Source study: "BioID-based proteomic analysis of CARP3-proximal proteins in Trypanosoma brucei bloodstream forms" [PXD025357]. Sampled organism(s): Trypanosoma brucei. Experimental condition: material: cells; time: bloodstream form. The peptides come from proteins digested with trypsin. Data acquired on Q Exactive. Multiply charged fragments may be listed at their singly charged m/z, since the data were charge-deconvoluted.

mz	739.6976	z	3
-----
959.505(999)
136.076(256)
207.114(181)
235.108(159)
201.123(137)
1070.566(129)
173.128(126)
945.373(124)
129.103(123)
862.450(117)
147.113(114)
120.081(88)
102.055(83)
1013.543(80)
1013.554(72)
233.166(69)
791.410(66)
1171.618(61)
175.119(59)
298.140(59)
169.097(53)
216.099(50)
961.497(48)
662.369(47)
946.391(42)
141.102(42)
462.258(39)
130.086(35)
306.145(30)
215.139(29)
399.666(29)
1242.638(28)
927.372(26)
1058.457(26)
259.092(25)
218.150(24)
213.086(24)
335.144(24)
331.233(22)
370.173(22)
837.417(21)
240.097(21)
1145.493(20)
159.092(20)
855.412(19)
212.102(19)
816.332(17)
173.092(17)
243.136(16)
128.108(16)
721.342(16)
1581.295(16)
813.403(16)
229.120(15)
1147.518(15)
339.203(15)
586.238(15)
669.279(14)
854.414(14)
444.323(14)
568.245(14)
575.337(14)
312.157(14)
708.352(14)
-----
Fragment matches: y1 +K at 147.113 | y4 +SLD at 462.258 | y5 +I at 575.337 | y6 +S at 662.369 | y7 +E at 791.410 | y8 +A at 862.450 | y9 +P at 959.505 | b2 +VT at 201.123 | b12 at 1145.493 | y1-H2O at 129.103 | y1-NH3 at 130.086 | a2 at 173.128 | internal-PA-CO at 141.102 | internal-PA at 169.097 | internal-PGG at 212.102 | internal-GSA at 216.099 | internal-LD at 229.120 | internal-EE at 259.092 | internal-PAE at 298.140 | internal-PGGSA at 370.173 | immonium E at 102.055
Ranking: {"VTPGGSASETEELPAESISLDK": 0.90}
Molecular formula: C93H153N23O39
Precursor mass error: +0.6 ppm
Bond coverage: 9 of 21
Neutral mass: 2216.071 Da
Residues the ladder does not order: V1-T2, P3-E12, S19-D21